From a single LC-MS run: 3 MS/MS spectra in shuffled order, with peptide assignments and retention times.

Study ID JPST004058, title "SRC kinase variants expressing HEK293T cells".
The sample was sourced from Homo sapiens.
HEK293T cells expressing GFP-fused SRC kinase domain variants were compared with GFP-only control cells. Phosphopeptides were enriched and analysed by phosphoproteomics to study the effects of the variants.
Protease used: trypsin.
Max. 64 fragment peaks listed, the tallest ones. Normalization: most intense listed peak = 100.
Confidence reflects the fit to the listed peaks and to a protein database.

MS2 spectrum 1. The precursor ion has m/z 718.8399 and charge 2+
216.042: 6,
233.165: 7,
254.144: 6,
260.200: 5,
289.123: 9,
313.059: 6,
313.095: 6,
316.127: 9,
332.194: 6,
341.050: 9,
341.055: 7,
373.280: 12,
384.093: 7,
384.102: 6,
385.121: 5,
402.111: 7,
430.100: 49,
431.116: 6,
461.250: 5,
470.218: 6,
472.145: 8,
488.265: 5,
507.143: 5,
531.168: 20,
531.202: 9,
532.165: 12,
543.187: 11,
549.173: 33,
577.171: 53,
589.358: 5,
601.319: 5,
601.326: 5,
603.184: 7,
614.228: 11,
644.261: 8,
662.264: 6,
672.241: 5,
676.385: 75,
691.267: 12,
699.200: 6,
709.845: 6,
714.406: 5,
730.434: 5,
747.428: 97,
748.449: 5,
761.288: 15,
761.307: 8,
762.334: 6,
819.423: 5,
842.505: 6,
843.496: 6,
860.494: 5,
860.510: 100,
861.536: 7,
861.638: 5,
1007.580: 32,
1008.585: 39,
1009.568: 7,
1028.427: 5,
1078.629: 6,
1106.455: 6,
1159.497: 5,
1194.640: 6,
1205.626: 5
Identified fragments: y2 +IK (260.200); y3 +L (373.280); y5 +ES (589.358); y6 +S (676.385); y7 +A (747.428); y8 +L (860.510); y9 +F (1007.580); y10 +A (1078.629); b3 +Y[+79.9663]DA (430.100); b4 +F (577.171); b6 +LA (761.288); y8-18 (842.505); y8-17 (843.496); b2-18 (341.055); b5-18 (672.241); a1 (216.042); a3 (402.111); a4 (549.173); p-18^2 (709.845); y9 13C (1008.585)
Possible peptides:
* Y[+79.9663]DAFLASESLIK (0.99)
Eluted at 44.1 min

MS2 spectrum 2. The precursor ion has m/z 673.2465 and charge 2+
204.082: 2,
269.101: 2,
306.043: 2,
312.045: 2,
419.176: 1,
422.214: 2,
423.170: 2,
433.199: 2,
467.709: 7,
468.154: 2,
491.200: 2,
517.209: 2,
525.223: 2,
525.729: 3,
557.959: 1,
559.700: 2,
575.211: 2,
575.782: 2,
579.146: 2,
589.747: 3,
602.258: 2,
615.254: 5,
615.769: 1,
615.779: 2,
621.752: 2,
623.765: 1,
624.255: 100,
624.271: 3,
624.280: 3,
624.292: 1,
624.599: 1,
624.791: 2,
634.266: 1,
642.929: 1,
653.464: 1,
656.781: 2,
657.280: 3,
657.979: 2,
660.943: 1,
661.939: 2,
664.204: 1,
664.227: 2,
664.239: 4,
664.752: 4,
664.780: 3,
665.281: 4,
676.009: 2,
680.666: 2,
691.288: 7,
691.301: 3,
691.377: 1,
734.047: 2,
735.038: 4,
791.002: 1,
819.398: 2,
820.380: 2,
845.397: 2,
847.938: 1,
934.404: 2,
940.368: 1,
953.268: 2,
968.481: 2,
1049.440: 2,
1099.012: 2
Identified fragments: y3 +EER (433.199); y5 +EE (691.288); y6 +K (819.398); y7 +D (934.404); y7^2 (467.709); y8 +D (1049.440); y8^2 (525.223); y9^2 +E (589.747); p-98^2 (624.255); p-18^2 (664.239)
Possible peptides:
* S[+79.9663]EDDKEEEER (0.99)
Eluted at 4.7 min

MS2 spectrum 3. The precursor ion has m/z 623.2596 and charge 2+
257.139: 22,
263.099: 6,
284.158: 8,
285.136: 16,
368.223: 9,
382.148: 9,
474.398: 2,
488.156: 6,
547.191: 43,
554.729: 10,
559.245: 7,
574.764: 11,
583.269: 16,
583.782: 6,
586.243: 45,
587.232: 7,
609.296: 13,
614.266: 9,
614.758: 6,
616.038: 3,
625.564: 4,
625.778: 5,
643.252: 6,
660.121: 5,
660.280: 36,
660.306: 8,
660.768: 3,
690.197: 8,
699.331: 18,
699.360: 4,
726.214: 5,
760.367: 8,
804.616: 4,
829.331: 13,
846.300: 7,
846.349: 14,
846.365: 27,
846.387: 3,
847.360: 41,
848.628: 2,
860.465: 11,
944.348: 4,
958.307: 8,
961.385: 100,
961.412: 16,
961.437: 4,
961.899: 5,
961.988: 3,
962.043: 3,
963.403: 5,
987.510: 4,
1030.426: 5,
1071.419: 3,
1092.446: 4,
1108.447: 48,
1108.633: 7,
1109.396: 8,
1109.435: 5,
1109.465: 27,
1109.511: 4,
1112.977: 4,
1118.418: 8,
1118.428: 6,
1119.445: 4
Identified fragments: y3 +Y[+79.9663]ER (547.191); y4 +L (660.280); y5 +W (846.349); y6 +D (961.385); y7 +F (1108.447); y7^2 (554.729); b2 +HF (285.136); b4 +DW (586.243); b5 +L (699.331); b7 +Y[+79.9663]E (1071.419); y4-17 (643.252); y5-17 (829.331); y6-17 (944.348); b3-18 (382.148); a2 (257.139)
Possible peptides:
* HFDWLY[+79.9663]ER (0.99)
Eluted at 37.1 min